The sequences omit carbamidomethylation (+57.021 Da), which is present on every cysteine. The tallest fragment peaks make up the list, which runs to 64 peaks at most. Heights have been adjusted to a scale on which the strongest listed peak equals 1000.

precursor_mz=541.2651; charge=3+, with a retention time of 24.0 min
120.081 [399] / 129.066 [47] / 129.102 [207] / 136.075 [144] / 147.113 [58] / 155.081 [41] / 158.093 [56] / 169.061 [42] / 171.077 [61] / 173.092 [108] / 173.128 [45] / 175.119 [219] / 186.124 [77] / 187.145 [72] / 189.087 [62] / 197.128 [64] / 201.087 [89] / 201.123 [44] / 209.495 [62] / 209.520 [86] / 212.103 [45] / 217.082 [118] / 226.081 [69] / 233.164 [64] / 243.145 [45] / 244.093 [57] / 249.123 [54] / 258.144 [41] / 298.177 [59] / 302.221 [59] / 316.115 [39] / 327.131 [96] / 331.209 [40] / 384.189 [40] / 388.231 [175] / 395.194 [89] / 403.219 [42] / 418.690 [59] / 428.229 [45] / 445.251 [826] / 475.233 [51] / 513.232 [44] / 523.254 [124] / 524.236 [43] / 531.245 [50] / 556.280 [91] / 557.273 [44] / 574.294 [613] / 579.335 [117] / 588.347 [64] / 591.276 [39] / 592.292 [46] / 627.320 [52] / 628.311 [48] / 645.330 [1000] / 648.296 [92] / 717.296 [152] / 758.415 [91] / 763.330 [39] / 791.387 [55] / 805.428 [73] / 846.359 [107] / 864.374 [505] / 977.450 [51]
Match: TDGKEGEFIAEGGGVR (99%)
Modified residues: none
Molecular formula: C68H108N20O26
Calculated mass: 1620.7744 Da
Error: -0.5 ppm
Matched intensity: 67%
Bonds covered: 9 of 15
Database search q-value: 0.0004
Observed mass: 1620.773 Da
Fragment annotation:
120.08,imm F
158.09,y1-NH3+
173.09,internal AE-CO
175.12,y1+
186.12,internal GK
189.09,a2+
201.09,internal AE
217.08,b2+
226.08,internal EGG-H2O
244.09,internal EGG
258.14,internal KE
316.12,internal EGE
331.21,y3+
384.19,b4-H2O+
388.23,y4+
428.23,y5-NH3+
445.25,y5+
513.23,b5-H2O+
531.25,b5+
556.28,y6-H2O+
557.27,y6-NH3+
574.29,y6+
627.32,y7-H2O+
645.33,y7+
758.42,y8+
846.36,b8-H2O+
864.37,b8+
977.45,b9+

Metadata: The material is from Ursus arctos arctos. Proteolysis: trypsin. Note that the data were acquired on Q Exactive HF with HCD fragmentation.